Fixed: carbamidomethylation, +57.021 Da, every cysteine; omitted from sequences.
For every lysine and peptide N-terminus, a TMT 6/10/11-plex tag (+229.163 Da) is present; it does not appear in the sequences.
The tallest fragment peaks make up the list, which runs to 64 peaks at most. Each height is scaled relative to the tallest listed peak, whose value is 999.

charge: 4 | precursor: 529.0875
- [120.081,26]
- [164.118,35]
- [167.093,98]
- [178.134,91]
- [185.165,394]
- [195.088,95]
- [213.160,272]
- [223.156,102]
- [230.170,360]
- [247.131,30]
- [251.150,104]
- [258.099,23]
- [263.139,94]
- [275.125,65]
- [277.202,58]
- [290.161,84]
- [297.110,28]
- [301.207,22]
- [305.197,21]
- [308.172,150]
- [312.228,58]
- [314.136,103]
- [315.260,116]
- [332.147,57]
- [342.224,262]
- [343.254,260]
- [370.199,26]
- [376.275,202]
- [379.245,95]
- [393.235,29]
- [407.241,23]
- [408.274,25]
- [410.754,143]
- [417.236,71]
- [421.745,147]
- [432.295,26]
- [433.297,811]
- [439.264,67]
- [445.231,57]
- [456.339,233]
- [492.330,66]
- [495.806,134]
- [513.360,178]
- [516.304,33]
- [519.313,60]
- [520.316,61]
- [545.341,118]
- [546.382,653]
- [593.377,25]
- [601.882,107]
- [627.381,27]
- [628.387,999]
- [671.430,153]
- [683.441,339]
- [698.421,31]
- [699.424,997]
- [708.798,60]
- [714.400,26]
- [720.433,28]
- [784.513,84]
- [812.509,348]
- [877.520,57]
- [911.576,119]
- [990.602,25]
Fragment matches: 376.275: y1 +K; 433.297: y2 +G; 546.382: y3 +L; 683.441: y4 +H; 342.224: y4^2; 410.754: y5^2 +H; 877.520: y6 +G; 439.264: y6^2; 990.602: y7 +L; 495.806: y7^2; 545.341: y8^2 +V; 601.882: y9^2 +I; 343.254: b1 +L; 456.339: b2 +L; 513.360: b3 +G; 628.387: b4 +N(deam); 699.424: b5 +A; 812.509: b6 +I; 911.576: b7 +V; 315.260: a1; 671.430: a5; 784.513: a6; 167.093: internal-GH-CO; 185.165: internal-IV-CO; 195.088: internal-GH; 213.160: internal-IV; 223.156: internal-HL-CO; 247.131: internal-HH-CO; 251.150: internal-HL; 275.125: internal-HH; 308.172: internal-LGH; 312.228: internal-VIV; 332.147: internal-GHH; 407.241: internal-VLGH; 445.231: internal-LGHH; 230.170: whole tag
What it could be:
1. LLGN(deam)AIVIVLGHHLGK, probability 99%
Elemental formula: C93[13C]8H171N23[15N]2O23
Precursor mass error: +1.0 ppm
Share of listed intensity explained: 85%
Neutral mass: 2112.321 Da
Residues the ladder does not order: none

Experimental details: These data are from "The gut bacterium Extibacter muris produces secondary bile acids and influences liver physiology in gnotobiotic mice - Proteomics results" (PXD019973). Sample origin: Mus musculus. The sample: material: liver. Proteins were subjected to digestion with trypsin. Instrument: Q Exactive HF.